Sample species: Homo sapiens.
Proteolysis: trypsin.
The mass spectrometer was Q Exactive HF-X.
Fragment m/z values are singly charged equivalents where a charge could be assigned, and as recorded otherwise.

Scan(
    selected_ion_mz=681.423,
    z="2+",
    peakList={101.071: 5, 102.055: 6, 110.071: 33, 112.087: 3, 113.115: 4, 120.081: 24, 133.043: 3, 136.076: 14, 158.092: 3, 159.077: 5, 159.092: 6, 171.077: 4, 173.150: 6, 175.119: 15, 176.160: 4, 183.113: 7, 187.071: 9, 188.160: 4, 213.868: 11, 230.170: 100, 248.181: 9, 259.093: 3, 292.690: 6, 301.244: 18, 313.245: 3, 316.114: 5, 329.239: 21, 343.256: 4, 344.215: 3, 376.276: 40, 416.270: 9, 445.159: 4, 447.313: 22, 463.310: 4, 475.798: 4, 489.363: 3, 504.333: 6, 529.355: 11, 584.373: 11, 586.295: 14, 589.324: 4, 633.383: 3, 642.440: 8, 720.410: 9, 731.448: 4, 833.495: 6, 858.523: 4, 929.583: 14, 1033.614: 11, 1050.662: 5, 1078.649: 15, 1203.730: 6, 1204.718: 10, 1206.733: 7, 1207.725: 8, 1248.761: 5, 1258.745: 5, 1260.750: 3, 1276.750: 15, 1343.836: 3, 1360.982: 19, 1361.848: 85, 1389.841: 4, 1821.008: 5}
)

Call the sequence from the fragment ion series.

The uncharged mass of the precursor at m/z 681.423 (2+) is 1360.831 Da.

Take water plus a proton (19.018) as the start and read the y series from the C-terminus:
y1 376.276: +357.258 = K(+229.16)
y2 504.333: +128.057 = Q
y3 633.383: +129.050 = E
y4 720.410: +87.027 = S
y5 833.495: +113.085 = L/I
y7 1033.614: +200.119 = perhaps L/I + S, or T + V (order unknown)
How far from the last y ion to MH+? 328.22 = V with the terminal +229.16

In the b series, reading runs from the N-terminus and begins at a proton (1.007):
b1 329.239: +328.232 = V with the terminal +229.16
b2 416.270: +87.031 = S
b3 529.355: +113.085 = L/I
b4 642.440: +113.085 = L/I
b6 858.523: +216.083 = perhaps D + T, or E + S (order unknown)
From the final b ion to the whole peptide (MH+ minus water): 485.31 = perhaps K(+229.16) + Q (order unknown)

Matched to (+229.16)-VSLLSEQK(+229.16), 1360.833 Da calc. Telling L from I takes more than these masses.

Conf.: high
Assignments:
m/z 376.276: y1
m/z 504.333: y2
m/z 633.383: y3
m/z 720.410: y4
m/z 833.495: y5
m/z 1033.614: y7
m/z 329.239: b1
m/z 416.270: b2
m/z 529.355: b3
m/z 642.440: b4
m/z 858.523: b6
m/z 301.244: a1
m/z 1361.848: precursor
m/z 101.071: immonium Q
m/z 102.055: immonium E
m/z 230.170: tag ion